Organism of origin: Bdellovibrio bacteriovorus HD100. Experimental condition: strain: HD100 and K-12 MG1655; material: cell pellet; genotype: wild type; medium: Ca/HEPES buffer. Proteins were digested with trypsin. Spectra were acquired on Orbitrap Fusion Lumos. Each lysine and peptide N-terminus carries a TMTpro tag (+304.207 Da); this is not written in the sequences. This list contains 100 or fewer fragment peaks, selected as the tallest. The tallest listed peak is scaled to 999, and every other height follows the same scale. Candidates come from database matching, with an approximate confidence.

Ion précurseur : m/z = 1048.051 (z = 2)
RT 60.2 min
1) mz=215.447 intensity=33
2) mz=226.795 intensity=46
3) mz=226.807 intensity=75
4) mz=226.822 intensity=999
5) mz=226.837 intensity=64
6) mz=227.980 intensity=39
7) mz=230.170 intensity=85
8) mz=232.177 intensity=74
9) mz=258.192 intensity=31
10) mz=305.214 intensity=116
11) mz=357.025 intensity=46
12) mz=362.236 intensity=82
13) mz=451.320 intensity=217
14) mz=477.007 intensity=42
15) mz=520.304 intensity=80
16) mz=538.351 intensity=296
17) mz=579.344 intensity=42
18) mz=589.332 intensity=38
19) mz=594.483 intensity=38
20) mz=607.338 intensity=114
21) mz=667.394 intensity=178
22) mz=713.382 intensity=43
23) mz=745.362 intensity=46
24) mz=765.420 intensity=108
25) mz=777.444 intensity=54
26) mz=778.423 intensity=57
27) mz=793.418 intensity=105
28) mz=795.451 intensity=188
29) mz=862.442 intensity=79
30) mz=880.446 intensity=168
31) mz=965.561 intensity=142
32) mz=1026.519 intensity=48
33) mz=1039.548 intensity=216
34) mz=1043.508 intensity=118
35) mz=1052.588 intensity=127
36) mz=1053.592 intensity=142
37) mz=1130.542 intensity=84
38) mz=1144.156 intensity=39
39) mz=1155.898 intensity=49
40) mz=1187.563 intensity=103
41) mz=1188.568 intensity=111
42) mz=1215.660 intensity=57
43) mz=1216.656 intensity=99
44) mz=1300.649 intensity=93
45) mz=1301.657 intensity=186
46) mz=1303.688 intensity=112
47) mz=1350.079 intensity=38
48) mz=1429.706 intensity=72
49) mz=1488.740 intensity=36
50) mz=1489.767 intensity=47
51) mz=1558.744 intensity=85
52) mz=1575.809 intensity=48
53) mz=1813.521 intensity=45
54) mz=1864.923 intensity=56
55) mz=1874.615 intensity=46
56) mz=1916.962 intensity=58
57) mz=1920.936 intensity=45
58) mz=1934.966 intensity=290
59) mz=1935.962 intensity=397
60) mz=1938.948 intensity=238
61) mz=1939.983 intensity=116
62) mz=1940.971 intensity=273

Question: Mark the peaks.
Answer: 538.35 -> y2; 451.32 -> y1; 1039.55 -> prec-NH3++; 795.45 -> y4; 667.39 -> y3; 880.45 -> b6; 1053.59 -> y7 isotope; 965.56 -> y6; 1052.59 -> y7; 1043.51 -> b7; 305.21 -> cleaved tag; 607.34 -> b4; 1188.57 -> b9 isotope; 765.42 -> a5; 793.42 -> b5; 1187.56 -> b9; 1300.65 -> b10; 1130.54 -> b8; 362.24 -> b1; 520.30 -> b3; 862.44 -> b6-H2O; 778.42 -> y4-NH3; 1215.66 -> y8; 777.44 -> y4-H2O; 1575.81 -> y11; 579.34 -> a4; 589.33 -> b4-H2O

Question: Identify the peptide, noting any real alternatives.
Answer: GTGSWSYSGIQESK
Confidence in the match: firm

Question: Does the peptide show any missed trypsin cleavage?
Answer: Count: 0.

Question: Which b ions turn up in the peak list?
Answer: b1, b3, b4, b5, b6, b7, b8, b9 and b10.

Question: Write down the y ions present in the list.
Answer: y1, y2, y3, y4, y6, y7, y8 and y11.